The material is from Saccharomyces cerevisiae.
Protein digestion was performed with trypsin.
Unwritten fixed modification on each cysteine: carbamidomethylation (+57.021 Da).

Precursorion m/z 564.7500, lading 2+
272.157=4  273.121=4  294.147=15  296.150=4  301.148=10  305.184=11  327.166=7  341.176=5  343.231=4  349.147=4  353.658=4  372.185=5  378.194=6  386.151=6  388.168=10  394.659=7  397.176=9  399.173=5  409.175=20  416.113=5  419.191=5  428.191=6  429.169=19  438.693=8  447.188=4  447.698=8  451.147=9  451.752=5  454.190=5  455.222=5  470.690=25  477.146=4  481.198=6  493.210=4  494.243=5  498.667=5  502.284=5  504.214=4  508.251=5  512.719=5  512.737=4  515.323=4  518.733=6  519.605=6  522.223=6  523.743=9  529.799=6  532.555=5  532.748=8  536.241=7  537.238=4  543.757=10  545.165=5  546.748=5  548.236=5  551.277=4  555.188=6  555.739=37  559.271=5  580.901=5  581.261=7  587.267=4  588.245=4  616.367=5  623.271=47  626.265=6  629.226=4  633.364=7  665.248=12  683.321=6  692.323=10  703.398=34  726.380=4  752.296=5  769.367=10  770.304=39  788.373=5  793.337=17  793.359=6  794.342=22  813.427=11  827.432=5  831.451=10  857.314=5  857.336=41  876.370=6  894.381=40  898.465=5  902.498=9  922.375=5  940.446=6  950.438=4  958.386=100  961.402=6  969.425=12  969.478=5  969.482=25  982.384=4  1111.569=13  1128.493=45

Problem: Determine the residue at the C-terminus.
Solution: Lysine, symbol K.

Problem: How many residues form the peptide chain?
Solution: Number of residues: 10.

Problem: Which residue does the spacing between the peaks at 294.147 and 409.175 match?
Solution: Peak-to-peak difference 115.028; matches aspartate (D), residue mass 115.027.

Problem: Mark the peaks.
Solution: 958.386 -> y8, 623.271 -> y5, 1128.493 -> precursor, 857.336 -> y7, 894.381 -> y8-64, 770.304 -> y6, 555.739 -> precursor-18^2, 470.690 -> y8-18^2, 409.175 -> y3, 429.169 -> y7^2, 793.337 -> y7-64, 294.147 -> y2, 397.176 -> y7-64^2, 451.147 -> internal TSM[Oxidation]D, 532.748 -> precursor-64^2, 536.241 -> y9^2, 508.251 -> y4, 752.296 -> y6-18, 559.271 -> y5-64, 341.176 -> b4-18, 272.157 -> b3, 982.384 -> b9

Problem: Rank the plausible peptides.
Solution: GITSM[Oxidation]DVDM[Oxidation]K (confident, 99%)

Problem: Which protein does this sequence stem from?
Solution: Guanine nucleotide-exchange factor SEC12 (SEC12, P11655), residues 268 to 277.